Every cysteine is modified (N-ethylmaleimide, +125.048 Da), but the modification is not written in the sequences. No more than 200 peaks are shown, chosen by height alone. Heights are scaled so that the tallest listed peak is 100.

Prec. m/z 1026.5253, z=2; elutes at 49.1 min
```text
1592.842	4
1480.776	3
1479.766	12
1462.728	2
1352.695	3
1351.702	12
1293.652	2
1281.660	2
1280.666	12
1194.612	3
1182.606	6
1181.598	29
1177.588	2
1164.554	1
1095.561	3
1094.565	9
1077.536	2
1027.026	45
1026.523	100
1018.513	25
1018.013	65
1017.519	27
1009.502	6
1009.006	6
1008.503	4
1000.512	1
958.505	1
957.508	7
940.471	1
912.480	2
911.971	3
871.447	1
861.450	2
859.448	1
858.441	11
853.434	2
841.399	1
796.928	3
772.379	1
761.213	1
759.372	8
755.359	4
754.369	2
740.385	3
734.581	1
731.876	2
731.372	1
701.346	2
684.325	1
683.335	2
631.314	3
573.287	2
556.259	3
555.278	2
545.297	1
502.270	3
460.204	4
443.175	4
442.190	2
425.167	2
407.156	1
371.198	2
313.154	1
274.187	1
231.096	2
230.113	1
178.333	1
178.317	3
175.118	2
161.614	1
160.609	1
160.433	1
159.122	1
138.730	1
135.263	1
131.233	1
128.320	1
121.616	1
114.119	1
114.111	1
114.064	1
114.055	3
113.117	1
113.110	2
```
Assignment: QTTEIQAVSHVVQENNVR [0.99]
Modifications: none | Molecular formula: C85H142N28O31 | Calculated monoisotopic mass: 2051.0396 Da | Cleavages seen: 15 of 17
Ions assigned: y1 +R (175.118), y2 +V (274.187), y4 +NN (502.270), y5 +E (631.314), y6 +Q (759.372), y7 +V (858.441), y8 +V (957.508), y9 +H (1094.565), y10 +S (1181.598), y11 +V (1280.666), y12 +A (1351.702), y13 +Q (1479.766), y13^2 (740.385), y14 +I (1592.842), y14^2 (796.928), y15^2 +E (861.450), y16^2 +T (911.971), b2 +QT (230.113), b4 +TE (460.204), b5 +I (573.287), b6 +Q (701.346), b7 +A (772.379), b8 +V (871.447), b11 +SHV (1194.612), y3-17 (371.198), y13-17 (1462.728), y13-18^2 (731.372), y13-17^2 (731.876), b4-18 (442.190), b4-17 (443.175), b5-18 (555.278), b5-17 (556.259), b6-18 (683.335), b6-17 (684.325), b7-18 (754.369), b7-17 (755.359), b8-18 (853.434), b9-18 (940.471), b10-18 (1077.536), b11-17 (1177.588), p-18^2 (1017.519), p-17^2 (1018.013), p^2 (1026.523), int(TE) (231.096), y7 13C (859.448), y16^2 13C (912.480), y8 13C (958.505), p-17^2 13C (1018.513), p^2 13C (1027.026), y9 13C (1095.561), y10 13C (1182.606), y11 13C (1281.660), y12 13C (1352.695), y13 13C (1480.776)

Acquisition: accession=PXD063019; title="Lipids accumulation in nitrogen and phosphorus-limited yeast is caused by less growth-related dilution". Species in the dataset: Yarrowia lipolytica and Rhodotorula toruloides. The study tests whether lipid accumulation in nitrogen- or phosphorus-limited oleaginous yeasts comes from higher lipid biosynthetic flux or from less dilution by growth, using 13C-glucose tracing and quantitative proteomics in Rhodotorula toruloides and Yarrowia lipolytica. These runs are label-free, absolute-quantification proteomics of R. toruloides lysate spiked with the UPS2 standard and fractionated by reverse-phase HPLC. Sample conditions: strain: IFO0880; material: cells; method: label-free data-dependent acquisition, Orbitrap Fusion Lumos. Proteolysis: trypsin. Fragmented by HCD.